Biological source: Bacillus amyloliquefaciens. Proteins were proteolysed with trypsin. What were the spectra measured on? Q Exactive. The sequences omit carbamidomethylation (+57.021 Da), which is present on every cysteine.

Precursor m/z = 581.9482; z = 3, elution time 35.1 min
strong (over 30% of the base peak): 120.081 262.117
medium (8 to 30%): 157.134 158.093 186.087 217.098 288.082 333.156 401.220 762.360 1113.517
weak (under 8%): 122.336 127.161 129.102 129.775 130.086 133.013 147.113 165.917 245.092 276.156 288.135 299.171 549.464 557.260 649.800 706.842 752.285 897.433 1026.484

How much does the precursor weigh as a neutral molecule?
It is 1742.823 Da, since (m/z − 1.00728) × 3 gives that value.

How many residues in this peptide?
A total of 15 residues.

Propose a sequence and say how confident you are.
- FNAINASENEHQIEK, very strong

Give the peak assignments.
{"imm. F": 120.081, "y1-18": 129.102, "y1-17": 130.086, "y1": 147.113, "int. NA-28": 158.093, "int. NA": 186.087, "b2-17": 245.092, "b2": 262.117, "y2": 276.156, "int. NAI": 299.171, "b3": 333.156, "y9^2+": 557.260, "y11^2+": 649.800, "y7": 897.433, "y8": 1026.484, "y9": 1113.517}

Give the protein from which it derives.
Ketol-acid reductoisomerase (NADP(+)) (ilvC, A0AAP3YD68), residues 301 to 315.

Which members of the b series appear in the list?
b2 and b3.

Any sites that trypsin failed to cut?
No, none.

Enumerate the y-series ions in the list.
y1, y2, y7, y8, y9 and y11.